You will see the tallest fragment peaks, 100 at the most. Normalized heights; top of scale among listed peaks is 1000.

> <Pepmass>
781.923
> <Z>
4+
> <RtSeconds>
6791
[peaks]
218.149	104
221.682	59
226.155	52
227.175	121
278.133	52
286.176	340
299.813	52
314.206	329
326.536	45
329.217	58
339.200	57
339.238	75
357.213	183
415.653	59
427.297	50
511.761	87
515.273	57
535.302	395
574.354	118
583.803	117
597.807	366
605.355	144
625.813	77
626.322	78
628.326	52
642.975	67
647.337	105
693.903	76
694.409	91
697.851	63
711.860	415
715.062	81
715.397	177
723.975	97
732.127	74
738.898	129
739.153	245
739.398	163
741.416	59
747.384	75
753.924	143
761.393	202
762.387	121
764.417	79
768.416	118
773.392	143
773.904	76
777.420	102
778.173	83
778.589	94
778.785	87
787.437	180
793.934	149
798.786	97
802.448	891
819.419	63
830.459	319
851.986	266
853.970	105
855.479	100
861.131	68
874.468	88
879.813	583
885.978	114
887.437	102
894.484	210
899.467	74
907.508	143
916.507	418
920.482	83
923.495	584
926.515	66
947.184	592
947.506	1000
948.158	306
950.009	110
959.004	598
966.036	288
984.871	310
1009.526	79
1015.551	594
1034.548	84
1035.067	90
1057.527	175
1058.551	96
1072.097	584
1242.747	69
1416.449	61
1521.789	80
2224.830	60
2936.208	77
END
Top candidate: TALAMGADRGIHVEVPPAEAERLGPLQVAR
Conf.: 0.90
Not ruled out: none close
Calculated monoisotopic mass: 3123.6611 Da | Bond coverage: 13 of 29 | Protein match: Electron transfer flavoprotein subunit beta (ETFB, P38117) | Protein positions: 77-106 | Species: Homo sapiens
Ions assigned:
605.355,y11(2+)
753.924,y14(2+)
802.448,y15(2+)
535.302,y15(3+)
851.986,y16(2+)
916.507,y17(2+)
966.036,y18(2+)
798.786,y22(3+)
879.813,y25(3+)
923.495,y26(3+)
947.184,y27(3+)
984.871,y28(3+)
738.898,y28(4+)
286.176,b3
357.213,b4
887.437,b9
1057.527,b11
597.807,b12(2+)
647.337,b13(2+)
711.860,b14(2+)
1521.789,b15
761.393,b15(2+)
793.934,y15-NH3(2+)
907.508,y17-H2O(2+)
339.200,b4-H2O
329.217,a4
777.420,p-H2O(4+)
739.153,y28(4+) M+1
739.398,y28(4+) M+2

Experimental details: The study's record names Homo sapiens and Mus musculus. Proteins were proteolysed with trypsin. Source instrument: Q Exactive.